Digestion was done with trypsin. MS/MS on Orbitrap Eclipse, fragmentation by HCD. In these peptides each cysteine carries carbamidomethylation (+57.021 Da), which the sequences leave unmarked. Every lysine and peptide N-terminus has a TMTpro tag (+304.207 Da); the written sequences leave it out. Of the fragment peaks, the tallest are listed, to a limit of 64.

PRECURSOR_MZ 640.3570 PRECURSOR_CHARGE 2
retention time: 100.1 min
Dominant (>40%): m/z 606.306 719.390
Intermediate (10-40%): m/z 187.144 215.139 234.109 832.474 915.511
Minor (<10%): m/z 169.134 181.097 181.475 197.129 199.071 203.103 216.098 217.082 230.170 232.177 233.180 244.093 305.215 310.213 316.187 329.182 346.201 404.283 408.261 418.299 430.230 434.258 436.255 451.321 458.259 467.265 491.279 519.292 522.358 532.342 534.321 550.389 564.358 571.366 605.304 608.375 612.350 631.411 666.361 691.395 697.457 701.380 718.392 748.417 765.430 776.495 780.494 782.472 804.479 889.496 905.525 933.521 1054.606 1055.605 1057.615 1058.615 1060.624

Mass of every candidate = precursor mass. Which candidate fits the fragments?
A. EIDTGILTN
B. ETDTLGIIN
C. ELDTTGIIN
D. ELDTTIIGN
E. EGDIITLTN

Choice E, EGDIITLTN.

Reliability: fairly high
What each peak is:
internal-IT-28	187.144
internal-IT-18	197.129
internal-IT	215.139
y2-18	216.098
y2-17	217.082
y2	234.109
tag ion	305.215
internal-TLT	316.187
y3-18	329.182
y4-18	430.230
b1	434.258
b2	491.279
b3	606.306
a4	691.395
b4-18	701.380
b4	719.390
a5	804.479
b5	832.474
a6	905.525
b6-18	915.511
b6	933.521